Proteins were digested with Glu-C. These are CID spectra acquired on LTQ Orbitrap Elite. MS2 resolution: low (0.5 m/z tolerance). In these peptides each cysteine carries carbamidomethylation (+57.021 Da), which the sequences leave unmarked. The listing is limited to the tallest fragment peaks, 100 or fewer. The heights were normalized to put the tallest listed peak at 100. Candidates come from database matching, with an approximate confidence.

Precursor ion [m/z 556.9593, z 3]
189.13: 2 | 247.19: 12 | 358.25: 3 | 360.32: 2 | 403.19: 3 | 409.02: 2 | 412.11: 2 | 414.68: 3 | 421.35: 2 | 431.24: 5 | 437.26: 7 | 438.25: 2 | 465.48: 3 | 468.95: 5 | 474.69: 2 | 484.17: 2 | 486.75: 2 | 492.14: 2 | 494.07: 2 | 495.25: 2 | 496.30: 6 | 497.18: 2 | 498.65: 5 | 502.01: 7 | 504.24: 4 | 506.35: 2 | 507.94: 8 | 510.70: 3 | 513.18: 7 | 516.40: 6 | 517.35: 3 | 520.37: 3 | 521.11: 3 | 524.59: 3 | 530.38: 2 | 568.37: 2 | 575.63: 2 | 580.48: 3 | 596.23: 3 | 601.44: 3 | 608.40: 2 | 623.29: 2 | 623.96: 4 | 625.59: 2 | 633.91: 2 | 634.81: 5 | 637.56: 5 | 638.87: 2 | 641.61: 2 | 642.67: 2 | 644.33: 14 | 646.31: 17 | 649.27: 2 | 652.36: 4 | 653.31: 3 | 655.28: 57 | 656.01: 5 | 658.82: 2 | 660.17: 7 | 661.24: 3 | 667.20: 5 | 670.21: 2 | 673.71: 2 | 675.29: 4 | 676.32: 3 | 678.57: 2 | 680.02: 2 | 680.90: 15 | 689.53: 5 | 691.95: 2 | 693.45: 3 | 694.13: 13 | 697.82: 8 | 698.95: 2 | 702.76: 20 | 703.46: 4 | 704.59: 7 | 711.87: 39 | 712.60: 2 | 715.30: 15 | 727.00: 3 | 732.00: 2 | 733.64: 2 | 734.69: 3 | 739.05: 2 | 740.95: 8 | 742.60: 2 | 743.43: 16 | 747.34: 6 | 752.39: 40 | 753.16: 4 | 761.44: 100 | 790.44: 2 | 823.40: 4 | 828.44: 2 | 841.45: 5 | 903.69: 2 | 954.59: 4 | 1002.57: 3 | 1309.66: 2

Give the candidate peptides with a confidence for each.
STMTVGTYLAQRLVE
Reliability: 0.99
Competing matches: n/a

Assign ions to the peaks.
761.44 b14++, 655.28 b12++, 752.39 b14-H2O++, 711.87 b13++, 702.76 b13-H2O++, 646.31 b12-H2O++, 715.30 y6, 644.33 y5, 247.19 y2, 740.95 y13++, 516.40 y4, 496.30 y8++, 841.45 b8, 954.59 b9, 403.19 b4-H2O, 520.37 b5, 1309.66 b12